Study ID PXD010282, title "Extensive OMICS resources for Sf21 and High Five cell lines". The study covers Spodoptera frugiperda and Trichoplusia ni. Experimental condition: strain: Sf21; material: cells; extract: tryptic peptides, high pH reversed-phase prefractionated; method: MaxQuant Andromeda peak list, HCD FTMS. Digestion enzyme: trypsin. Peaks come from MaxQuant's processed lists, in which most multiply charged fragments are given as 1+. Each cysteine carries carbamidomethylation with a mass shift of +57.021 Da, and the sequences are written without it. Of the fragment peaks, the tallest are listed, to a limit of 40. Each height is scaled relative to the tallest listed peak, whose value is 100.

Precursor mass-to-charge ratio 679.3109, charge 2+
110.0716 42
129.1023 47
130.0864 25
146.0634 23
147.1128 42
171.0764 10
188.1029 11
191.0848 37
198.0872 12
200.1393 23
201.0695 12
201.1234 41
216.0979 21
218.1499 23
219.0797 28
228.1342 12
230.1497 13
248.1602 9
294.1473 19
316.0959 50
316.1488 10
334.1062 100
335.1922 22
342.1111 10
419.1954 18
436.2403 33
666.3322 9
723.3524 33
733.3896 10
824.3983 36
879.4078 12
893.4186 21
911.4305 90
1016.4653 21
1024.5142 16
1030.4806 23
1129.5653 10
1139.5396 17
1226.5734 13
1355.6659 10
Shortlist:
* MSDISTGTETSTK: 99%
Modified residues: none; Calculated monoisotopic mass: 1356.6079 Da; Precursor mass error: -0.5 ppm; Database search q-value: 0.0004; Precursor neutral mass: 1356.607 Da
Ions assigned: 147.11 y1, 248.16 y2, 335.19 y3, 436.24 y4, 666.33 y6, 723.35 y7, 824.40 y8, 911.43 y9, 1024.51 y10, 1139.54 y11, 1226.57 y12, 219.08 b2, 334.11 b3, 129.10 y1-H2O, 130.09 y1-NH3, 230.15 y2-H2O, 893.42 y9-H2O, 201.07 b2-H2O, 316.10 b3-H2O, 191.08 a2, 201.12 internal IS, 316.15 internal SDI